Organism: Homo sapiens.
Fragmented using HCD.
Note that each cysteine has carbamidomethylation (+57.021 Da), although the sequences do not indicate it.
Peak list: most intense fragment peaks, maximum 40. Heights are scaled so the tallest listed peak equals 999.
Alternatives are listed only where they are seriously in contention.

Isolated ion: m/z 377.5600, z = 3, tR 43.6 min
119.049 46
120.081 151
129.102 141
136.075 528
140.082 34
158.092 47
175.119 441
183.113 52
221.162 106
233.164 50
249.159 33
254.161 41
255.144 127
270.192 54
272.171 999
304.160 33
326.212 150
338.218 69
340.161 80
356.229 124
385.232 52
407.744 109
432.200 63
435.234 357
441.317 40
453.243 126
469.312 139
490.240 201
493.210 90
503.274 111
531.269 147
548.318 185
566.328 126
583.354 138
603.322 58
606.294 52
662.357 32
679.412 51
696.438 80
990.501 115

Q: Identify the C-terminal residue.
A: R, that is, arginine.

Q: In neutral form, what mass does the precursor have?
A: Taking the proton mass 1.00728 off the m/z and then multiplying by 3 gives 1129.658 Da.

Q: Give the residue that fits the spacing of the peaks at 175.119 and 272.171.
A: It works out to 97.052, which fits proline (P) (residue mass 97.053).

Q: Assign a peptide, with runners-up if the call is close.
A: (carb)-AKLLNLYPR, probability 99%

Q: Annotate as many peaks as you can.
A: 136.075 immonium Y | 158.092 y1-NH3+ | 175.119 y1+ | 254.161 y2-H2O+ | 255.144 y2-NH3+ | 272.171 y2+ | 338.218 b3-H2O+ | 356.229 b3+ | 435.234 y3+ | 441.317 a4+ | 469.312 b4+ | 548.318 y4+ | 566.328 b5-NH3+ | 583.354 b5+ | 662.357 y5+ | 679.412 b6-NH3+ | 696.438 b6+

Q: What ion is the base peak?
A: m/z: 272.171 | Ion: y2+ | Description: the last 2 residues (PR), charge 1+